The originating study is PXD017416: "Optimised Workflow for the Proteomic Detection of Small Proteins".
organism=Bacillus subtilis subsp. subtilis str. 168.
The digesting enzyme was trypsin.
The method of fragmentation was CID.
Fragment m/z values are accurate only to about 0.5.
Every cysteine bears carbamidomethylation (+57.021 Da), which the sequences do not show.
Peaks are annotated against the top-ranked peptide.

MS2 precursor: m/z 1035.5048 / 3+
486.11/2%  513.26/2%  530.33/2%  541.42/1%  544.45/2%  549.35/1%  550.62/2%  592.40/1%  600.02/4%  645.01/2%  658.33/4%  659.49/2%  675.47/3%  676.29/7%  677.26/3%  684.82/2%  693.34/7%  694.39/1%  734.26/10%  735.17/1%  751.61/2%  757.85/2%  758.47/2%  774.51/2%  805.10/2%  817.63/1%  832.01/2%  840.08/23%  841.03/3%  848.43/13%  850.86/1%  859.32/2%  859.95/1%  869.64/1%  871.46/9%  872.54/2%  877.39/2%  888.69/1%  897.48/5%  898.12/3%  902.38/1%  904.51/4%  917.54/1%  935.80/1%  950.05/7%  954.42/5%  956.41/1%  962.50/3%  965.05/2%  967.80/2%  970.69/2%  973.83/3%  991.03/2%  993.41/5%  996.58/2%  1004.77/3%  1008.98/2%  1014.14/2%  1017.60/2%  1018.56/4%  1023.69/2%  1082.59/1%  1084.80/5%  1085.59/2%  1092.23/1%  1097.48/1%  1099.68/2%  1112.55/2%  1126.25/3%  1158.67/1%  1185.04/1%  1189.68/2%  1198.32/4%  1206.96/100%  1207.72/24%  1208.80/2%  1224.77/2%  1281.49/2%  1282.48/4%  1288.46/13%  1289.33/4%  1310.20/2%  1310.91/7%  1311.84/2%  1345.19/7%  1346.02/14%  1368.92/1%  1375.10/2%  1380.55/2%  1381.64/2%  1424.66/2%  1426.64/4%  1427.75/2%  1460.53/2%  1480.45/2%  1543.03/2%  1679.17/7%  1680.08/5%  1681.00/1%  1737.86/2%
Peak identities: 544.45 = y4; 774.51 = y6; 871.46 = y7; 734.26 = y13^2; 840.08 = y15^2; 1004.77 = y18^2; 1084.80 = y19^2; 1206.96 = y21^2; 1288.46 = y22^2; 1345.19 = y23^2; 693.34 = b7; 1426.64 = b13; 676.29 = b7-NH3; 677.26 = b7-NH3+i; 694.39 = b7+i; 872.54 = y7+i; 1427.75 = b13+i
Match: GAESANYPFCTIDPNVGIVEVPDDRLQK, firm
Elemental formula: C135H210N36O46S
Calculated mass: 3103.4921 Da
Precursor mass error: +0.2 ppm
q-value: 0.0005
Protein match: Ribosome-binding ATPase YchF (ychF, P37518)
Position in protein: 26-53
Measured neutral mass: 3103.493 Da
Specificity: one end was not made by the enzyme
Order not shown by the fragments: G1-A5, P8-F9, T11-D13, P14-N15, V16-V21, R25-K28